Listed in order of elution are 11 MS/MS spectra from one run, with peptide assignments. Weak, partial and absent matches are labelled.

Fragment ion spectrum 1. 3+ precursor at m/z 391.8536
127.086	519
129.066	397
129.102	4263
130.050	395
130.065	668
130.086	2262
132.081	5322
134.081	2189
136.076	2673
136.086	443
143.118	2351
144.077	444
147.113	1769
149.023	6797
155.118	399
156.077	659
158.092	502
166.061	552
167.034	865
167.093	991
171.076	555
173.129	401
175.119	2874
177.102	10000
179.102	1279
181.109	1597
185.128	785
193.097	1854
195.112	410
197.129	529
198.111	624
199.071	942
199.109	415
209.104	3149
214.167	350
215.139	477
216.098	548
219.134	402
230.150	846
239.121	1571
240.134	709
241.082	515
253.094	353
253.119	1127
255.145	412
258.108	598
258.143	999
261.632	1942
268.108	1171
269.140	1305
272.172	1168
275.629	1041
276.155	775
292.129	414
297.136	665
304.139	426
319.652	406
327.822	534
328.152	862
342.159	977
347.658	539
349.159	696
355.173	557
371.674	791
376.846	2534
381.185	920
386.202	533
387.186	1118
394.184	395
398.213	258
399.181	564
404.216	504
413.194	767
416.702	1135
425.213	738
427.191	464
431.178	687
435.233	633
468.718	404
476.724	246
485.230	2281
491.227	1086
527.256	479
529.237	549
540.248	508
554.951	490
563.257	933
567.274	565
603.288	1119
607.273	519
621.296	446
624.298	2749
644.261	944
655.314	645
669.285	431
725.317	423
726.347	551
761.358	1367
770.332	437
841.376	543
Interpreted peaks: y1 (147.11); y3++ (167.09); y4 (404.22); b2 (258.14); b4 (527.26); b5 (655.31); b5++ (328.15); b6 (770.33); b7 (841.38); y1-H2O (129.10); y1-NH3 (130.09); y4-H2O (386.20); y4-NH3 (387.19); b2-H2O (240.13); a2 (230.15)
Best hit: EKPD(+57.02)QDAEGK
Confidence: 0.20
Also possible: (+57.02)-EKPDQDAEGK 0.10
The doubt is over which residue is modified.

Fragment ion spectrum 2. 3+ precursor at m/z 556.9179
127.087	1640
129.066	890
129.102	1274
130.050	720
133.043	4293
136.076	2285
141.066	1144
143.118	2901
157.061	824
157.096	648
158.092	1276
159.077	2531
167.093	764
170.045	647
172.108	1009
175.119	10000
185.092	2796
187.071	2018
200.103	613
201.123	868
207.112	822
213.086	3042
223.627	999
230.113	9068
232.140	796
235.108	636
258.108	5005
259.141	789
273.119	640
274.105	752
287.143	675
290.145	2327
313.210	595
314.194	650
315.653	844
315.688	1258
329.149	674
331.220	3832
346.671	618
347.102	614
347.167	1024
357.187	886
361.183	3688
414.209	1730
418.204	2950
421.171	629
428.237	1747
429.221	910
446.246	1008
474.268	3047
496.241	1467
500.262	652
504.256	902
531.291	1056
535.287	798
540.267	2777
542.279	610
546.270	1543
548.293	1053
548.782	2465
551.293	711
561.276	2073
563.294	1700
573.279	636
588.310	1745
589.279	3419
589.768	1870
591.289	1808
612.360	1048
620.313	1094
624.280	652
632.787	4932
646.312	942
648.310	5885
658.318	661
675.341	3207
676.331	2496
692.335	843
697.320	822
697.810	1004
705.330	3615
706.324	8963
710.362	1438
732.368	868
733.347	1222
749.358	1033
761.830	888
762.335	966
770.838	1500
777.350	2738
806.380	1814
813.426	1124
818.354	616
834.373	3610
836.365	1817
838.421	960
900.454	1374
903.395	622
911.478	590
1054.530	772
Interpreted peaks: y1 (175.12); y2 (290.15); y3 (361.18); y4 (474.27); y5 (588.31); y6 (675.34); b3 (414.21); b4 (561.28); b5 (648.31); b6 (705.33); b7 (834.37); y1-NH3 (158.09); y2-NH3 (273.12); y6-NH3 (658.32); b5-H2O++ (315.65); a5 (620.31); a7 (806.38); SGE internal (274.11); GEC(+57.02) internal (347.10); EFSG internal (421.17); C(cam) immonium (133.04)
Best hit: (+57.02)-RAEFSGEC(+57.02)SNLADR
Confidence: 0.60
Also possible: RAEFSGE(+57.02)C(+57.02)SNLADR 0.10; RAE(+57.02)FSGEC(+57.02)SNLADR 0.05
The doubt is over which residue is modified.

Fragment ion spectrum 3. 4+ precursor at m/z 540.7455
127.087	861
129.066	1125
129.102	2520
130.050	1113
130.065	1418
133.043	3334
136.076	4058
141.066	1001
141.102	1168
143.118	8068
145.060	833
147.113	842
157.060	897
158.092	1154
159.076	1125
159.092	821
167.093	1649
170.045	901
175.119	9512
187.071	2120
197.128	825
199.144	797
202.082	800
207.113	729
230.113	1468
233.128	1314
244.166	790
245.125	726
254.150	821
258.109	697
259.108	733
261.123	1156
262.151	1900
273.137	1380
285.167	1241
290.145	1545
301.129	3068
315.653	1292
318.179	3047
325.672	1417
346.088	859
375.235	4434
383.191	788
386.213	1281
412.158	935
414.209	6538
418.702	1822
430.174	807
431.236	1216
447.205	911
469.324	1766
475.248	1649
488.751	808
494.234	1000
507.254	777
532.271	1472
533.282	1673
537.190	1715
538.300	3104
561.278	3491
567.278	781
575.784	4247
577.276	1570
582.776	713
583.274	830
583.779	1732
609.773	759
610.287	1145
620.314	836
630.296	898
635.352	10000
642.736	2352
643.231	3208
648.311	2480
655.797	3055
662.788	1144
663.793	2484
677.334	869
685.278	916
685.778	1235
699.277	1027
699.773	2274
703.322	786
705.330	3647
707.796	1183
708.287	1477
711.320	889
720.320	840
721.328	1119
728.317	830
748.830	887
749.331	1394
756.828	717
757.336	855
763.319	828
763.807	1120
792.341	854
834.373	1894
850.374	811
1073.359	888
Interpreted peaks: y1 (175.12); y2 (262.15); y3 (375.24); y4 (538.30); y5 (635.35); y5++ (318.18); b2 (301.13); b3 (430.17); b8++ (537.19); b10++ (642.74); b11++ (699.28); y1-NH3 (158.09); y2-NH3 (245.13); b3-H2O (412.16); a2 (273.14); C(cam) immonium (133.04); Y immonium (136.08); b10++ iso1 (643.23)
Best hit: HYEC(+57.02)SSDH(+57.02)PNLQPYLSR
Confidence: 0.55
Also possible: HYEC(+57.02)SSD(+57.02)HPNLQPYLSR 0.15
The doubt is over which residue is modified.

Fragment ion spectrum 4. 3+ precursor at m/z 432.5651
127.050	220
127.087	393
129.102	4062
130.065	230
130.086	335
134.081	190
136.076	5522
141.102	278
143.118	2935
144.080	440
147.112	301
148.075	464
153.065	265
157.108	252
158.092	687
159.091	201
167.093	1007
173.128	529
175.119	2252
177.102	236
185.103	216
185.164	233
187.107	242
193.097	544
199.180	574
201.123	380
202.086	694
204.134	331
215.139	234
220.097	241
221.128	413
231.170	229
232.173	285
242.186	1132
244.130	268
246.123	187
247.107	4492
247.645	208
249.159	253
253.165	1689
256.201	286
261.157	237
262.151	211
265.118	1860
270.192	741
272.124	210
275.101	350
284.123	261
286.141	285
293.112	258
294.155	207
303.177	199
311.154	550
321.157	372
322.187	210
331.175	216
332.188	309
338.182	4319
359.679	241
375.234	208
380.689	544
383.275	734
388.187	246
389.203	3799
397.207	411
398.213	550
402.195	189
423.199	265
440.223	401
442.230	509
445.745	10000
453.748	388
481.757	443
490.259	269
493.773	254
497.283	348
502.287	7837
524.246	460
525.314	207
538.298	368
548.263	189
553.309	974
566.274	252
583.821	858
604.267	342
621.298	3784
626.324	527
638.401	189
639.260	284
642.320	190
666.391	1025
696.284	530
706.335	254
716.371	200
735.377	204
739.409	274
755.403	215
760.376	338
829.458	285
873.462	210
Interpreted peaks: y1 (175.12); y2 (338.18); y4 (524.25); y5 (621.30); y5++ (311.15); y6++ (389.20); y7++ (445.75); y8++ (502.29); y9++ (583.82); b2 (293.11); b7 (829.46); y1-H2O (157.11); y1-NH3 (158.09); y2-NH3 (321.16); y5-NH3 (604.27); y6-NH3 (760.38); y6-NH3++ (380.69); y7-NH3 (873.46); y8-NH3++ (493.77); b2-H2O (275.10); b3-H2O (388.19); b6-NH3 (755.40); a2 (265.12); LR internal (270.19); PGE internal (284.12); LLR internal (383.28); RPGE internal (440.22); Y immonium (136.08)
Best hit: Q(+0.98)YLLRPGEYR
Confidence: 0.99
PTMs: deamidation on Q1 | Calculated monoisotopic mass: 1294.6670 Da | Precursor error: +5.0 ppm | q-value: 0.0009

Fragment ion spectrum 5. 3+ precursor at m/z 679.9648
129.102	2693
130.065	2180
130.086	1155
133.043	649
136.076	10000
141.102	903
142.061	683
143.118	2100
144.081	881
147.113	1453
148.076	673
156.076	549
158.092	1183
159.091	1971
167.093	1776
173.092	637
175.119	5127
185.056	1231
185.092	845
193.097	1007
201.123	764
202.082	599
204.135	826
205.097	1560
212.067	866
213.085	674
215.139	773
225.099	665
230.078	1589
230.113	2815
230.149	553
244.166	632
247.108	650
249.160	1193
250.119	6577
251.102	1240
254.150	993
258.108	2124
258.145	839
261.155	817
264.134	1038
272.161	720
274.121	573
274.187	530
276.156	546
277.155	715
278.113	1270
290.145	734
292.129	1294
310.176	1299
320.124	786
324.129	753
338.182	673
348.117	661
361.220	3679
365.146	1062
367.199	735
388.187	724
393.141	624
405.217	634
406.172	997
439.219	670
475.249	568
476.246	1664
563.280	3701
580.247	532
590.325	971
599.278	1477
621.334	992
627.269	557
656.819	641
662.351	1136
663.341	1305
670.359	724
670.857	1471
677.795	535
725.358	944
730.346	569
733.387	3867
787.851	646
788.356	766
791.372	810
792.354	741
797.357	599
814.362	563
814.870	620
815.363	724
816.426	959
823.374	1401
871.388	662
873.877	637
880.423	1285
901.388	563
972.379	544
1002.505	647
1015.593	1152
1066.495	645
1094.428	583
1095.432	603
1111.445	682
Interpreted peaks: y1 (175.12); y2 (274.19); y3 (361.22); y4 (476.25); y5 (563.28); y7 (733.39); y7++ (367.20); y8 (880.42); y9 (1066.50); y12++ (730.35); y13++ (787.85); y14++ (823.37); b2 (230.08); b3 (393.14); b8 (972.38); y1-NH3 (158.09); y4-NH3++ (230.11); y8-CH4SO (816.43); y9-CH4SO (1002.51); y14-CH4SO++ (791.37); y14-H2O++ (814.36); y14-NH3++ (814.87); b2-H2O (212.07); a2 (202.08); a3 (365.15); GLS internal (258.15); ADH internal (324.13); Y immonium (136.08); W immonium (159.09); y13++ iso1 (788.36)
Best hit: (+57.02)-GDYADHQQWM(+15.99)GLSDSVR
Confidence: 0.70

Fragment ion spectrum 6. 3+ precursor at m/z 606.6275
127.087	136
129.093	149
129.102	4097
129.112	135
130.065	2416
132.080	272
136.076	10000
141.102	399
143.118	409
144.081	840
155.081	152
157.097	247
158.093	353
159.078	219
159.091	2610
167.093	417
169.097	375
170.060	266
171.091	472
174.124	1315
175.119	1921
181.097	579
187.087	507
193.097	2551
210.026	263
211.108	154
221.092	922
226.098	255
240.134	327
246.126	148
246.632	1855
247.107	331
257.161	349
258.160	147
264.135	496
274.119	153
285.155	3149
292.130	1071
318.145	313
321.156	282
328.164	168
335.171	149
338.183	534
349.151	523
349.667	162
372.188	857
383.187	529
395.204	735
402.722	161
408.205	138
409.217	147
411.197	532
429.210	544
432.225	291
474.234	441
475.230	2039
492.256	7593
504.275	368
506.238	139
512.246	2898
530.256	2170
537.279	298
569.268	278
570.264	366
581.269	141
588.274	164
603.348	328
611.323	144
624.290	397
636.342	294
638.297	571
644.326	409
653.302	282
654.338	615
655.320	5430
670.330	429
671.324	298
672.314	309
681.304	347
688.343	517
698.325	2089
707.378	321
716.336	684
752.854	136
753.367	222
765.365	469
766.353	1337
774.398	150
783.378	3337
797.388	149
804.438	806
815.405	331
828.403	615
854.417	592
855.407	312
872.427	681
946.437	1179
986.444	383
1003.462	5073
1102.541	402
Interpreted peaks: y1 (175.12); y2 (338.18); y3 (395.20); y4 (492.26); y4++ (246.63); y5 (655.32); y5++ (328.16); y6 (783.38); y7 (946.44); y8 (1003.46); y9 (1102.54); b1 (157.10); b2 (285.16); b3 (372.19); b4 (429.21); b5 (530.26); b6 (716.34); b7 (815.41); b8 (872.43); y1-NH3 (158.09); y2-NH3 (321.16); y4-NH3 (475.23); y5-NH3 (638.30); y6-NH3 (766.35); y8-NH3 (986.44); b4-H2O (411.20); b5-H2O (512.25); b6-H2O (698.33); b7-H2O (797.39); b8-H2O (854.42); b8-NH3 (855.41); a1 (129.10); a2 (257.16); a6 (688.34); PG-CO internal (127.09); PG internal (155.08); GT internal (159.08); GY-CO internal (193.10); GY internal (221.09); YQ-CO internal (264.14); YQ internal (292.13); YPG internal (318.15); GYQ internal (349.15); WVGY internal (506.24); Y immonium (136.08); W immonium (159.09)
Best hit: (+57.02)-VQSGTWVGYQYPGYR
Confidence: 0.90
PTMs: carbamidomethylation on the N-terminus | Calculated monoisotopic mass: 1816.8533 Da | Precursor error: +4.1 ppm | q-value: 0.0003

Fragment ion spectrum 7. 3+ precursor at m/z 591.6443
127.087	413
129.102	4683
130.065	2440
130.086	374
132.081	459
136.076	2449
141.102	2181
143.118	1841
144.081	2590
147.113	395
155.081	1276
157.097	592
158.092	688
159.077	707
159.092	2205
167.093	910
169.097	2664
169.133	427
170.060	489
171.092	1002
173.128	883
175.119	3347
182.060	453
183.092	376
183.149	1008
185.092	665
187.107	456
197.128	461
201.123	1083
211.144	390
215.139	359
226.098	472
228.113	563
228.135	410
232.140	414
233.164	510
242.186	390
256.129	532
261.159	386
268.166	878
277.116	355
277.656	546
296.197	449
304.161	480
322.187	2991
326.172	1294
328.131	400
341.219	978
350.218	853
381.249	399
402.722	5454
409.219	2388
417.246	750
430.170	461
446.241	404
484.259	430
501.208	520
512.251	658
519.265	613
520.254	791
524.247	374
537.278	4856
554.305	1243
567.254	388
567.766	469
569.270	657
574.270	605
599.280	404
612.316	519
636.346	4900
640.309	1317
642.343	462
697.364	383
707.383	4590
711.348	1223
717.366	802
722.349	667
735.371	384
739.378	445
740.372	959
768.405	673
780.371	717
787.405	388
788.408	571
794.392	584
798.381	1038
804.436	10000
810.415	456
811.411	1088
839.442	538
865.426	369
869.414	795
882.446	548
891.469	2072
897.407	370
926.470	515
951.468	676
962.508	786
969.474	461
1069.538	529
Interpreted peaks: y1 (175.12); y2 (322.19); y3 (409.22); y4 (537.28); y5 (636.35); y6 (707.38); y7 (804.44); y7++ (402.72); y8 (891.47); y8++ (446.24); y9 (962.51); b6 (740.37); b7 (811.41); b8 (882.45); b9 (969.47); y1-NH3 (158.09); y4-H2O (519.27); y4-NH3 (520.25); y7-NH3 (787.41); b8-NH3 (865.43); b9-H2O (951.47); b14-H2O++ (717.37); PA-CO internal (141.10); SP-CO internal (157.10); AS internal (159.08); PA internal (169.10); PI-CO internal (183.15); SP internal (185.09); PI internal (211.14); VQ internal (228.14); ASP internal (256.13); PAV internal (268.17); PID internal (326.17); DWGA internal (430.17); PIDW internal (512.25); PIDWG internal (569.27); PIDWGA internal (640.31); W immonium (159.09)
Best hit: (+43.01)-KPIDWGAASPAVQSFR
Confidence: 0.35

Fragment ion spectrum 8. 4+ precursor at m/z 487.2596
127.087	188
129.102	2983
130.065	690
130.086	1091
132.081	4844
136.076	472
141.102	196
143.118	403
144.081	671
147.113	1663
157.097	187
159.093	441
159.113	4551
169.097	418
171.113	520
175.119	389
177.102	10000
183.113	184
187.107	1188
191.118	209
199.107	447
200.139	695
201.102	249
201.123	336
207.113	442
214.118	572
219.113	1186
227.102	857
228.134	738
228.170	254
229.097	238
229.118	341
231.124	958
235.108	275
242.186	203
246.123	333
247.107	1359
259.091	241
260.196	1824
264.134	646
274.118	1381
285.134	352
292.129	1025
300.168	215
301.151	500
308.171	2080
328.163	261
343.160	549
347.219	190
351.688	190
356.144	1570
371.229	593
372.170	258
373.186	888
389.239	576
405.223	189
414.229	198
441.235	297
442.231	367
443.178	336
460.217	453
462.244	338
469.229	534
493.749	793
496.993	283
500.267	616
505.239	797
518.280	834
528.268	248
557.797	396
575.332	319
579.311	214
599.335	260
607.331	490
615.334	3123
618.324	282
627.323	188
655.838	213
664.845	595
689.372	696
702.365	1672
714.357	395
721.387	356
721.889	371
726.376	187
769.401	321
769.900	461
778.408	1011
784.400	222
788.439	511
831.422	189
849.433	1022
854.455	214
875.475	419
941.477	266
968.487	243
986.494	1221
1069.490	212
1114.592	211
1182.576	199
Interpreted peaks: y1 (147.11); y2 (260.20); y3 (389.24); y4 (518.28); y5 (615.33); y5++ (308.17); y6 (702.37); y6++ (351.69); y7 (849.43); y8 (986.49); y8++ (493.75); y9 (1114.59); y9++ (557.80); y10++ (607.33); y10+++ (405.22); y11++ (664.85); y12++ (721.39); y13++ (778.41); b2 (292.13); b4 (505.24); b5 (618.32); y1-H2O (129.10); y1-NH3 (130.09); y2-H2O (242.19); y3-H2O (371.23); y4-H2O (500.27); y7-H2O (831.42); y8-H2O (968.49); y11-H2O++ (655.84); y13-H2O++ (769.40); y13-NH3++ (769.90); b2-H2O (274.12); b3-H2O (373.19); a1 (177.10); a2 (264.13); SV-CO internal (159.11); SV-H2O internal (169.10); SV internal (187.11); PE-CO internal (199.11); NL-CO internal (200.14); LD-CO internal (201.12); FS-CO internal (207.11); VN internal (214.12); PE internal (227.10); NL internal (228.13); VK internal (228.17); LD internal (229.12); FS internal (235.11); EE internal (259.09); HF internal (285.13); SVN internal (301.15); NLD internal (343.16); PEE internal (356.14); VNLD internal (442.23); SPEE internal (443.18); PEEL internal (469.23); y12++ iso1 (721.89)
Best hit: (+57.02)-FSVNLDVKHFSPEELK
Confidence: 0.70

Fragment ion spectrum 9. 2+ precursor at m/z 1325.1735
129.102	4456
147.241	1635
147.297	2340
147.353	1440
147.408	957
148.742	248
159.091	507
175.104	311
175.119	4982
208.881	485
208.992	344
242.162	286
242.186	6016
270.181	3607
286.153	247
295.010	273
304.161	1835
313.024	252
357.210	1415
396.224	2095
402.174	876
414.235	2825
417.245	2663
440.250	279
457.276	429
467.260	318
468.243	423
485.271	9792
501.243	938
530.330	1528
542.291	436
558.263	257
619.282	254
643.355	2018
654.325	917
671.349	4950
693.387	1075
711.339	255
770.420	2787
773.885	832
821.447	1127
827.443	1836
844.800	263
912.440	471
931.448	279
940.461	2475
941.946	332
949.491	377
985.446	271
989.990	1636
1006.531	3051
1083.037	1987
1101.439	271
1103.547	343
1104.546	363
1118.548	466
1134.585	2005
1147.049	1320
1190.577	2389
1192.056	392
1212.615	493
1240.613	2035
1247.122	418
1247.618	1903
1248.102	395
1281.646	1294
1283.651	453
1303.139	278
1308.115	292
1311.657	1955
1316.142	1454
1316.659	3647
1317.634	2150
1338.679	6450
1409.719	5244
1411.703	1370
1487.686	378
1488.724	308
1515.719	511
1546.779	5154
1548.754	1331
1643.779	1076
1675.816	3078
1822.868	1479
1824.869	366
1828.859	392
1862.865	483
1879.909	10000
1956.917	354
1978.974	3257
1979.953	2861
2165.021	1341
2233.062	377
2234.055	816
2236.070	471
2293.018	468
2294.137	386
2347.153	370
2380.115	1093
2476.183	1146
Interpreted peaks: y1 (175.12); y2 (304.16); y3 (417.25); y4 (530.33); y5 (693.39); y6 (821.45); y8 (1006.53); y9 (1134.59); y10 (1281.65); y11 (1338.68); y12 (1409.72); y13 (1546.78); y13++ (773.89); y14 (1675.82); y15 (1822.87); y16 (1879.91); y16++ (940.46); y17 (1978.97); y17++ (989.99); y18 (2165.02); y18++ (1083.04); y19 (2236.07); y19++ (1118.55); y20++ (1147.05); y21 (2380.12); y21++ (1190.58); y22++ (1247.12); b2 (270.18); b3 (357.21); b4 (414.24); b5 (485.27); b6 (671.35); b7 (770.42); b8 (827.44); b10 (1103.55); b11 (1240.61); b12 (1311.66); b14 (1515.72); b15 (1643.78); b17 (1828.86); b18 (1956.92); b20 (2233.06); y2-H2O (286.15); y16-NH3 (1862.87); y16-H2O++ (931.45); y22-NH3 (2476.18); b4-H2O (396.22); b5-H2O (467.26); a1 (129.10); a2 (242.19); a5 (457.28); a6 (643.36); a11 (1212.62); a12 (1283.65); p-H2O++ (1316.14); p-NH3++ (1316.66); SGAW internal (402.17); W immonium (159.09); b10 iso1 (1104.55); b20 iso1 (2234.06)
Best hit: (+57.02)-VLSGAWVGFEHAGFQGQQYILER
Confidence: 0.90
PTMs: carbamidomethylation on the N-terminus | Calculated monoisotopic mass: 2648.3136 Da | Precursor error: +7.1 ppm | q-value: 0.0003

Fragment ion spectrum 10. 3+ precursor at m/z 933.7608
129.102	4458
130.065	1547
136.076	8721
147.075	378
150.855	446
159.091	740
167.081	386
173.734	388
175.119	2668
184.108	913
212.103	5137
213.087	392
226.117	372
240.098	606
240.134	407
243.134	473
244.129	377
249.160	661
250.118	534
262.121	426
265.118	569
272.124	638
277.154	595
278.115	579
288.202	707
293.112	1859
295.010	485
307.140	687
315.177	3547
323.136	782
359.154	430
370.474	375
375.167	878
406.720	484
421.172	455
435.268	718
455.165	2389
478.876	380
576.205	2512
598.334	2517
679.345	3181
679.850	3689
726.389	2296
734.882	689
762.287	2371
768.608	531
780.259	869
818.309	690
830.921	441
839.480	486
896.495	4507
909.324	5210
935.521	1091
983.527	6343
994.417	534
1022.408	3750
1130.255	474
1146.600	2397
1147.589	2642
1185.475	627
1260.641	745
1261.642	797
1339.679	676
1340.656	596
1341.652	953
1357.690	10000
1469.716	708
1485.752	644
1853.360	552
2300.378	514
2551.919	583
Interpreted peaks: y1 (175.12); y2 (288.20); y3 (435.27); y4 (598.33); y5 (726.39); y6 (839.48); y7 (896.50); y8 (983.53); y9 (1146.60); y10 (1260.64); y11 (1357.69); y11++ (679.35); y12 (1485.75); b2 (272.12); b3 (359.15); b5 (576.21); b6 (762.29); b7 (909.32); b8 (1022.41); b9 (1185.48); y11-H2O (1339.68); y11-NH3 (1340.66); a1 (129.10); a2 (244.13); a8 (994.42); PN-CO internal (184.11); PN internal (212.10); QP internal (226.12); LY-CO internal (249.16); NY-CO internal (250.12); YE-CO internal (265.12); LY internal (277.15); NY internal (278.12); YE internal (293.11); PNY internal (375.17); YEQ internal (421.17); Y immonium (136.08); W immonium (159.09); y11++ iso1 (679.85); y10 iso1 (1261.64); y11-NH3 iso1 (1341.65)
Best hit: (+57.02)-VDSGC(+57.02)WM(+15.99)LYEQPNYSGLQYFLR
Confidence: 0.70

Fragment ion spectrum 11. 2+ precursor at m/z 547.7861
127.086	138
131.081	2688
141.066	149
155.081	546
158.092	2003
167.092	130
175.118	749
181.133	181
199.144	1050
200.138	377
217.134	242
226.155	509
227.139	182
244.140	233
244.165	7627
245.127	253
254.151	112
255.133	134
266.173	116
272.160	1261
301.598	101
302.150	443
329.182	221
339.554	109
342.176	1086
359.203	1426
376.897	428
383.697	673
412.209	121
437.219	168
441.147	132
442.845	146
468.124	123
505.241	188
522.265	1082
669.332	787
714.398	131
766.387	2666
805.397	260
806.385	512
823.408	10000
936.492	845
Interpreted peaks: y3 (272.16); y4 (329.18); b5 (522.27); b7 (766.39); b8 (823.41); y2-H2O (155.08); y3-H2O (254.15); b8-H2O (805.40)
Best hit: AYVSTLMGVPG
Confidence: 0.40

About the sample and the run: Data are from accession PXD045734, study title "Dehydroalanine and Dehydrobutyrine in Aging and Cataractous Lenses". Sample source (organism): Homo sapiens. The sample: material: lens fiber cells; extract: urea-insoluble fraction; lens region: outer nucleus. The digestion used trypsin. Mass spectrometer Q Exactive, fragmentation HCD.